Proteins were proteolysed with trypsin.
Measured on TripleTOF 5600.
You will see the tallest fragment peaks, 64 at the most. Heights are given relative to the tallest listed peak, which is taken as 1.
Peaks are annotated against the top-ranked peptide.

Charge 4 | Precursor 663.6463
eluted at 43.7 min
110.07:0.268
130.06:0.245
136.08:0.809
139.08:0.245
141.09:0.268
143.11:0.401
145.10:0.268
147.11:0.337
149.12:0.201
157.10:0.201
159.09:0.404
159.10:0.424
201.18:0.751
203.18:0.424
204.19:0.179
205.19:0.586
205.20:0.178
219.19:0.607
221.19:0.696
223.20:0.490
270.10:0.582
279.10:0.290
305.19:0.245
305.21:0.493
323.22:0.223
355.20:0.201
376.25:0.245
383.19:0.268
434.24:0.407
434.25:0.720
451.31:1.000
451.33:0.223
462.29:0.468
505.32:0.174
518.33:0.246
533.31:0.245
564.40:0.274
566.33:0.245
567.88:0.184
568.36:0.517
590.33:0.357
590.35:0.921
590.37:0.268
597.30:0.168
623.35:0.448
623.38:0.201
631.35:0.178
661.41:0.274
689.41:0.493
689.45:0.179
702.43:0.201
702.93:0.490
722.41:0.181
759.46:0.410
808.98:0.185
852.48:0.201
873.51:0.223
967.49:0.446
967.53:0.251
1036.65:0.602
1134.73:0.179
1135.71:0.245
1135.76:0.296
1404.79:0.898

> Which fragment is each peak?
451.31,y1
566.33,y2
623.35,y3
376.25,b1
462.29,b3++
1036.65,b4
1135.71,b5
568.36,b5++
1404.79,b8
702.93,b8++
759.46,b9++
808.98,b10++
873.51,b11++
305.21,intact tag

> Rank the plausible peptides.
(itraq8)-AK(itraq8)DIVPGDIVEIAVGDK(itraq8) (confidence 99%)

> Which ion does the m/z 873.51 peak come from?
Ion b11++ is the peak at m/z 873.51: the first 11 residues (AKDIVPGDIVE), charge 2+.

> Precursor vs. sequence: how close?
Using the theoretical m/z of 663.6491, one obtains an error of -4.2 ppm.

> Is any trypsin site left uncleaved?
1, namely after K2.